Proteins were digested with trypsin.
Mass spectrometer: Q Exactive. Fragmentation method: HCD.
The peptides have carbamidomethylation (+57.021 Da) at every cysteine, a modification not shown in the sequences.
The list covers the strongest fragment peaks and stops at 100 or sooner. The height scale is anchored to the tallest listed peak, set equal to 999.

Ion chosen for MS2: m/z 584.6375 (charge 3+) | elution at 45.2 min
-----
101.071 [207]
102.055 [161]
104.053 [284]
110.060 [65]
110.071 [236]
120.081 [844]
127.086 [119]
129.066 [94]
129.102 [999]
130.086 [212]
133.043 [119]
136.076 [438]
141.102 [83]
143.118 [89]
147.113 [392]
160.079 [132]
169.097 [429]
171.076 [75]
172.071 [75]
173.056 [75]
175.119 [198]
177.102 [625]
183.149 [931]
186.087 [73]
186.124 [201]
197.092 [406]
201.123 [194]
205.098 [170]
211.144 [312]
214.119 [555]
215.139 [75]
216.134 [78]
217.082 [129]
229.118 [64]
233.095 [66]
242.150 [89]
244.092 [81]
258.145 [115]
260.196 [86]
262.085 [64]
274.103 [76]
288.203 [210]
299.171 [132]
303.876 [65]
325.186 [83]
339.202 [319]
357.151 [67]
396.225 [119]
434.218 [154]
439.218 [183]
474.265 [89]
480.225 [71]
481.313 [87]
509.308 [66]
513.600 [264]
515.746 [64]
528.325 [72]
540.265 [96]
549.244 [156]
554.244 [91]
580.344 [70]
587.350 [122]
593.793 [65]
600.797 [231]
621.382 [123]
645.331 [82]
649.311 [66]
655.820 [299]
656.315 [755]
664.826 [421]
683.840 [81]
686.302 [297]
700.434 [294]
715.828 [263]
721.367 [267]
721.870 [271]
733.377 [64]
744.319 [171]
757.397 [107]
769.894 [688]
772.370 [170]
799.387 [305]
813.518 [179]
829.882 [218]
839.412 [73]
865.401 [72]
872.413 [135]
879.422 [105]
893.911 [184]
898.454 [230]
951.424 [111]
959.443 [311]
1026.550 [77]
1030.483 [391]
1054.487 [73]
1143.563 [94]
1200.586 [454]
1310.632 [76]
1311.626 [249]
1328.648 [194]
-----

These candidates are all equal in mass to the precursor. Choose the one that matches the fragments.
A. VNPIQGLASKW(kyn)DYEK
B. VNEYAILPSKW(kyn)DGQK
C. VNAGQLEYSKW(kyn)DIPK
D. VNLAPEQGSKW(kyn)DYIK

Answer: A

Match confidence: fairly high
Fragment ions: 129.10 = y1-H2O; 656.32 = y11-NH3++; 769.89 = y13++; 214.12 = b2; 1200.59 = y10; 136.08 = immonium Y; 664.83 = y11++; 197.09 = b2-NH3; 147.11 = y1; 1030.48 = y8; 339.20 = internal PIQ; 959.44 = y7; 655.82 = y11-H2O++; 721.87 = y12++ isotope; 721.37 = y12++; 513.60 = y13+++; 1311.63 = y11-NH3; 600.80 = y10++; 130.09 = y1-NH3; 101.07 = immonium Q; 186.12 = a2; 1328.65 = y11; 439.22 = y3; 744.32 = y5; 102.06 = immonium E; 872.41 = y6; 299.17 = internal IQG; 396.23 = internal PIQG; 258.15 = y2-H2O; 1143.56 = y9; 554.24 = y4; 242.15 = internal GLA; 325.19 = internal NPI; 1310.63 = y11-H2O; 480.23 = y7++; 580.34 = internal PIQGLA; 509.31 = internal PIQGL; 515.75 = y8++